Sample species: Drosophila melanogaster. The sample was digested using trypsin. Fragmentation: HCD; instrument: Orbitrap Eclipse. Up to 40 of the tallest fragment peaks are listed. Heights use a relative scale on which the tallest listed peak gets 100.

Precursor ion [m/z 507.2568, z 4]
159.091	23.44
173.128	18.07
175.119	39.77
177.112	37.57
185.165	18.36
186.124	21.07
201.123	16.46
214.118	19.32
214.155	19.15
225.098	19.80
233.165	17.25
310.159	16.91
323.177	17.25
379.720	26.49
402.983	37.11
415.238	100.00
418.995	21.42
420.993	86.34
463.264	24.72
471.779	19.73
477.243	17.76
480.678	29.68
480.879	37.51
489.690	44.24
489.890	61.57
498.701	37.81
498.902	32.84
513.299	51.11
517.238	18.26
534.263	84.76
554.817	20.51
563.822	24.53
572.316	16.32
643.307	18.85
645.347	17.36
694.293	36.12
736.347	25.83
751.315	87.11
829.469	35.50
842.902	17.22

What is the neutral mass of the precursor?
2024.998 Da, from (m/z − 1.00728) × 4.

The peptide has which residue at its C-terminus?
Arginine, symbol R.

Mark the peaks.
175.119 y1 | 225.098 b2 | 323.177 b6(2+) | 379.720 b7(2+) | 415.238 b8(2+) | 471.779 b9(2+) | 477.243 y4 | 513.299 b10-H2O(2+) | 517.238 y5-NH3 | 534.263 y5 | 563.822 b11-H2O(2+) | 645.347 b6 | 694.293 y6 | 751.315 y7 | 829.469 b8

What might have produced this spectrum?
SHGIHLLAITTMGC[+57.0215]GNTSR (99%)

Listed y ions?
y1, y4, y5, y6 and y7.

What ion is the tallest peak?
m/z 415.238 corresponds to b8(2+), i.e. the first 8 residues (SHGIHLLA), charge 2+.

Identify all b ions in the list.
b2, b6, b7, b8 and b9.

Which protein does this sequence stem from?
RE18811p (Dmel\CG12177, Q9VYA1), residues 50 to 68.